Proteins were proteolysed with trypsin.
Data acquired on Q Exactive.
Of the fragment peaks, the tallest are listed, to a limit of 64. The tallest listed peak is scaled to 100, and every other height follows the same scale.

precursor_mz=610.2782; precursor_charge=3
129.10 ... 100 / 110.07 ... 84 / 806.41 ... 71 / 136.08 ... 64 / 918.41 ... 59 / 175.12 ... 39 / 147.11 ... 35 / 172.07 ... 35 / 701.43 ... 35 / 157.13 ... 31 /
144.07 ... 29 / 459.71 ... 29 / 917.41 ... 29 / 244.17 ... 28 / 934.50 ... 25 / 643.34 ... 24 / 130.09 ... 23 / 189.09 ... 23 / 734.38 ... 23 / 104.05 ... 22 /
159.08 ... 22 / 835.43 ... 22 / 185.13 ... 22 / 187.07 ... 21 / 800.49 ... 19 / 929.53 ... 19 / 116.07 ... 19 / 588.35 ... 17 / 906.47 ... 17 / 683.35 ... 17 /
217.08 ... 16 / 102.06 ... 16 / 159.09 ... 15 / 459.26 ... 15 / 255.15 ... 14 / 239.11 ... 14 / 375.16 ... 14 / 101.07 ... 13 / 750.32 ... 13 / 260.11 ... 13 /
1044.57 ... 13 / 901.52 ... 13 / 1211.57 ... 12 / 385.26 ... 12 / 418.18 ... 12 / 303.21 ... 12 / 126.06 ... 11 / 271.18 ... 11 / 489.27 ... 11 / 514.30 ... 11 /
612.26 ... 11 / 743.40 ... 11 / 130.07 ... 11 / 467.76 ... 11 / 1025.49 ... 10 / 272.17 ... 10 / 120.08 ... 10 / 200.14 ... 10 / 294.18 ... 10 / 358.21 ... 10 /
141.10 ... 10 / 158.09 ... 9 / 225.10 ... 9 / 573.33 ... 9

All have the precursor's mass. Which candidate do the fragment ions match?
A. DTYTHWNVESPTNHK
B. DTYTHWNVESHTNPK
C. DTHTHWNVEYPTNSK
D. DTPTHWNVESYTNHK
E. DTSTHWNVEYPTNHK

Choice B (DTYTHWNVESHTNPK). b and y ions matched to peaks: 5 for A, 8 for B, 2 for C, 2 for D and 2 for E.

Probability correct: 0.99
Fragment ions: {"147.11": "y_1", "244.17": "y_2", "358.21": "y_3", "459.26": "y_4", "683.35": "y_6", "1025.49": "y_9", "1211.57": "y_10", "217.08": "b_2", "129.10": "y_1-H2O", "130.09": "y_1-NH3", "189.09": "a_2", "102.06": "imm(E)", "110.07": "imm(H)", "136.08": "imm(Y)", "159.09": "imm(W)"}